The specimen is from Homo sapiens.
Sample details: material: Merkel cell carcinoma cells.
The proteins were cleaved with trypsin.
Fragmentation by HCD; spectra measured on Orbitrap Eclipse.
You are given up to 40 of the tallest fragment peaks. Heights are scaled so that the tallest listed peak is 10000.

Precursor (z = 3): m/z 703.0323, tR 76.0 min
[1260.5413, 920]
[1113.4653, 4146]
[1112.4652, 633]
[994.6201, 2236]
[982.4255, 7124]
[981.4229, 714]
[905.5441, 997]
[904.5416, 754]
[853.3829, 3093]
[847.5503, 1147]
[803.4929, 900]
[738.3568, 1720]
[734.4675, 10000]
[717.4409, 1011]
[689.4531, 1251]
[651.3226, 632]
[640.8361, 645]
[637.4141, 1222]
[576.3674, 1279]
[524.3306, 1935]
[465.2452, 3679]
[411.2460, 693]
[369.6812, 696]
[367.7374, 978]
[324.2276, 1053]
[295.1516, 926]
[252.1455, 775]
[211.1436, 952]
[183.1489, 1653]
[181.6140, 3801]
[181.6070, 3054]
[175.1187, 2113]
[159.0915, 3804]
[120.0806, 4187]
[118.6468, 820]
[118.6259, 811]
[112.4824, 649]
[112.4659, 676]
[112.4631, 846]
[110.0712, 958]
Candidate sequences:
1. (tmtpro)-C(cam)WSDEMFLPLLVHR | 99%
Chemical formula: C90[13C]7H148N22[15N]2O24S2
Calculated mass: 2106.0715 Da
Precursor error: +1.7 ppm
Intensity explained: 74%
Backbone bonds with an ion: 12 of 13
From protein: Conserved oligomeric Golgi complex subunit 2 (COG2, Q14746)
Residues: 429-442
Precursor neutral mass: 2106.075 Da
Residues the ladder does not order: V12-H13
Fragment matches: 175.1187 y1; 411.2460 y3; 524.3306 y4; 637.4141 y5; 734.4675 y6; 367.7374 y6++; 847.5503 y7; 994.6201 y8; 465.2452 b1; 651.3226 b2; 738.3568 b3; 853.3829 b4; 982.4255 b5; 1113.4653 b6; 1260.5413 b7; 295.1516 y2-NH3; 717.4409 y6-NH3; 183.1489 int LP-CO; 211.1436 int LP; 324.2276 int LPL; 110.0712 H immonium; 120.0806 F immonium; 159.0915 W immonium